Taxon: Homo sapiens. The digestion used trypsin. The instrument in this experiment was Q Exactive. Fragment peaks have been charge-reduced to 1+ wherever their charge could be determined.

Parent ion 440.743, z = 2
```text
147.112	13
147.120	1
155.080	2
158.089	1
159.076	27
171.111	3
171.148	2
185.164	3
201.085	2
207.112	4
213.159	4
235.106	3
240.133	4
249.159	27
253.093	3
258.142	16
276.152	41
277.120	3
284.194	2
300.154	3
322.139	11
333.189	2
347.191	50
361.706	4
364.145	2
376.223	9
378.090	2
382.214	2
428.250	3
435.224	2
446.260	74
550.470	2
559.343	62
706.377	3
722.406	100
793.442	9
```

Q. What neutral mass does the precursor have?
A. By the relation M = (m/z − 1.00728) × 2, M is 879.471 Da.

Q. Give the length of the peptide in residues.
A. Residue count: 8.

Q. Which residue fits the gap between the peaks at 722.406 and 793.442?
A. With a residue mass of 71.037, alanine (A) matches the gap of 71.036.

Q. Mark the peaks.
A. y1+ +K = 147.112, y2+ +E = 276.152, y3+ +A = 347.191, y4+ +V = 446.260, y5+ +L = 559.343, y6+ +Y = 722.406, y6++ = 361.706, y7+ +A = 793.442, b2+ +SA = 159.076, b3+ +Y = 322.139, b4+ +L = 435.224, y2-H2O+ = 258.142, y4-H2O+ = 428.250, VA internal = 171.111, LV-CO internal = 185.164, AE internal = 201.085, AY-CO internal = 207.112, LV internal = 213.159, AY internal = 235.106, LVA internal = 284.194, VAE internal = 300.154, YLV internal = 376.223

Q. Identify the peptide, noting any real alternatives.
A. SAYLVAEK, 99%

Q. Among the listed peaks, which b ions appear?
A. b2, b3 and b4.